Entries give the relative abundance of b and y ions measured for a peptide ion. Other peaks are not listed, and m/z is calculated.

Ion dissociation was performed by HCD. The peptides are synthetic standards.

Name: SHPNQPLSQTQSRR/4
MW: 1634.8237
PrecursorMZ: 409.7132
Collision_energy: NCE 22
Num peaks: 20
175.119 13 y1
218.601 25 b4++
225.098 94 b2
273.659 3 y4++
282.630 97 b5++
288.155 26 y7+++
324.183 27 y5++
331.156 86 b6++
358.200 252 y9+++
387.698 17 b7++
388.212 79 y6++
431.214 5 b8++
431.728 999 y7++
436.194 101 b4
471.252 26 y12+++
488.270 238 y8++
536.797 970 y9++
564.253 260 b5
657.847 3 y11++
661.305 4 b6

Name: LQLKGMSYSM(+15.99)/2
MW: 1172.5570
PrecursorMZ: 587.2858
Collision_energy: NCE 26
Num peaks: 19
166.053 722 y1
242.150 665 b2
253.085 975 y2
355.234 139 b3
416.149 133 y3
483.329 26 b4
503.181 134 y4
504.763 36 b9++
530.744 95 y9++
540.350 28 b5
634.221 19 y5
671.391 214 b6
691.243 106 y6
758.423 153 b7
819.338 264 y7
921.486 464 b8
932.422 999 y8
1008.518 376 b9
1060.480 88 y9

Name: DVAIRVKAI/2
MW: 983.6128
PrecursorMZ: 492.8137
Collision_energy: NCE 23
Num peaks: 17
132.102 124 y1
203.139 504 y2
215.103 684 b2
286.140 277 b3
331.234 59 y3
385.766 559 y7++
391.748 115 b7++
427.266 954 b8++
430.302 47 y4
435.300 480 y8++
555.325 61 b5
586.404 184 y5
654.393 104 b6
699.488 278 y6
770.525 999 y7
782.488 824 b7
853.525 118 b8

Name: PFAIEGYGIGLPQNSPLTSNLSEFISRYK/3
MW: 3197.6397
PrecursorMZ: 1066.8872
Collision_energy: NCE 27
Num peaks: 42
147.113 36 y1
245.128 489 b2
310.176 33 y2
316.166 999 b3
429.250 349 b4
466.277 32 y3
553.309 141 y4
558.292 377 b5
571.814 26 y9++
615.314 101 b6
628.835 19 y10++
666.393 52 y5
672.351 94 y11++
722.875 52 y12++
778.377 161 b7
813.462 88 y6
827.944 161 y14++
835.398 149 b8
871.460 82 y15++
928.481 61 y16++
942.504 51 y7
948.483 179 b9
992.510 27 y17++
1005.504 141 b10
1029.536 138 y8
1041.037 692 y18++
1097.579 57 y19++
1118.588 220 b11
1126.089 255 y20++
1142.620 39 y9
1182.632 39 y21++
1211.142 210 y22++
1256.663 47 y10
1292.674 68 y23++
1321.185 150 y24++
1343.695 79 y11
1343.699 79 b13
1385.706 126 y25++
1442.248 36 y26++
1444.743 61 y12
1477.767 48 y27++
1654.880 65 y14

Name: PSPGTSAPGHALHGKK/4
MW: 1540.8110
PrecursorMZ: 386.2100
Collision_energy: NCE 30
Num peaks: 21
147.113 130 y1
185.092 154 b2
275.208 59 y2
315.519 473 y9+++
332.229 158 y3
339.166 106 b4
395.738 305 y7++
424.248 352 y8++
440.214 74 b5
453.249 57 y14+++
469.288 155 y4
472.775 999 y9++
508.293 114 y10++
527.246 202 b6
551.809 71 y11++
582.372 79 y5
630.844 41 y13++
653.409 215 y6
790.468 48 y7
847.490 92 y8
944.542 59 y9

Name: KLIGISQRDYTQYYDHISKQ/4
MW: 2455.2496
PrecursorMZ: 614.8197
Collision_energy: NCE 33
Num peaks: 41
147.076 999 y1
242.186 109 b2
275.171 76 y2
306.677 120 y5++
355.270 65 b3
362.203 150 y3
364.190 33 y6++
412.292 15 b4
445.722 34 y7++
475.287 93 y4
506.301 17 b9++
525.376 24 b5
527.254 31 y8++
577.302 16 b14+++
587.833 30 b10++
591.283 7 y9++
612.346 94 y5
638.356 49 b11++
644.634 16 y15+++
661.330 37 b16+++
682.329 22 y16+++
699.025 7 b17+++
701.336 121 y17+++
702.386 90 b12++
727.373 97 y6
728.036 18 b18+++
739.031 162 y18+++
770.734 26 b19+++
776.725 45 y19+++
783.917 56 b13++
858.902 9 y13++
865.449 10 b14++
890.437 62 y7
922.963 52 b15++
966.448 68 y15++
991.492 21 b16++
1022.990 19 y16++
1051.500 137 y17++
1053.500 40 y8
1091.550 11 b18++
1108.043 9 y18++

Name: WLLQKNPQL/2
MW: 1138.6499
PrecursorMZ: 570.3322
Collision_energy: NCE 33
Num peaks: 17
132.102 83 y1
260.160 121 y2
300.171 999 b2
357.213 977 y3
413.255 133 b3
420.751 29 y7++
440.756 125 b7++
471.256 370 y4
504.785 19 b8++
541.313 40 b4
599.351 490 y5
669.408 45 b5
727.410 286 y6
783.451 304 b6
840.494 722 y7
880.504 39 b7
953.578 169 y8

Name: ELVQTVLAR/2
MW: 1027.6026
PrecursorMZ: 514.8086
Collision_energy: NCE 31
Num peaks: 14
175.119 100 y1
229.658 5 y4++
243.134 440 b2
246.156 127 y2
344.211 30 y6++
359.240 252 y3
393.745 16 y7++
458.309 249 y4
470.261 4 b4
559.356 836 y5
571.309 5 b5
687.415 999 y6
786.483 552 y7
899.567 16 y8

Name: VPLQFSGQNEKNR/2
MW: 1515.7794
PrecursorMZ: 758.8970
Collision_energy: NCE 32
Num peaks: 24
175.119 91 y1
197.128 267 b2
289.162 76 y2
310.213 82 b3
417.257 105 y3
438.271 172 b4
466.731 33 y8++
540.265 51 y9++
546.299 38 y4
585.340 80 b5
604.294 216 y10++
660.342 133 y5
660.836 174 y11++
672.372 28 b6
709.363 999 y12++
729.393 28 b7
788.401 32 y6
845.422 257 y7
857.452 28 b8
932.454 562 y8
1079.523 767 y9
1207.581 399 y10
1320.666 330 y11
1417.718 43 y12

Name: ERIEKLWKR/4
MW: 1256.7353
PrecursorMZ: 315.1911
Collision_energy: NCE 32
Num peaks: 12
175.119 999 y1
245.150 29 y3++
286.151 226 b2
301.692 49 y4++
303.214 546 y2
365.740 32 y5++
385.232 22 b6++
399.235 61 b3
489.293 574 y3
602.377 390 y4
656.373 26 b5
730.472 31 y5

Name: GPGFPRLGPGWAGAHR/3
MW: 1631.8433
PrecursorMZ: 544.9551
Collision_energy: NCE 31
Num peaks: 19
155.081 118 b2
175.119 155 y1
212.103 163 b3
349.180 16 y6++
359.171 67 b4
377.691 13 y7++
440.236 163 y4
511.270 146 y10++
511.274 146 y5
561.796 23 b11++
589.320 24 y11++
612.325 62 b6
637.847 999 y12++
711.381 118 y13++
739.892 713 y14++
754.374 30 y7
782.431 32 b8
936.505 33 b10
1021.533 21 y10

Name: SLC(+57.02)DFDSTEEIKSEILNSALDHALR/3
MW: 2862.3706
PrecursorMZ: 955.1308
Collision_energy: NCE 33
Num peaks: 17
175.119 439 y1
201.123 382 b2
288.203 221 y2
359.240 158 y3
476.181 120 b4
496.299 999 y4
724.410 177 y6
783.934 151 y14++
795.447 222 y7
882.479 286 y8
996.522 598 y9
1109.606 348 y10
1121.072 126 y20++
1194.606 165 y21++
1222.690 215 y11
1438.765 444 y13
1566.860 265 y14

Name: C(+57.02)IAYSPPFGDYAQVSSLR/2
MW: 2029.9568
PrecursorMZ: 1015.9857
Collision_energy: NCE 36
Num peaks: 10
175.119 694 y1
274.122 999 b2
345.159 969 b3
462.267 156 y4
718.862 465 y13++
923.495 762 y8
1095.543 248 y10
1242.611 193 y11
1339.664 540 y12
1436.717 869 y13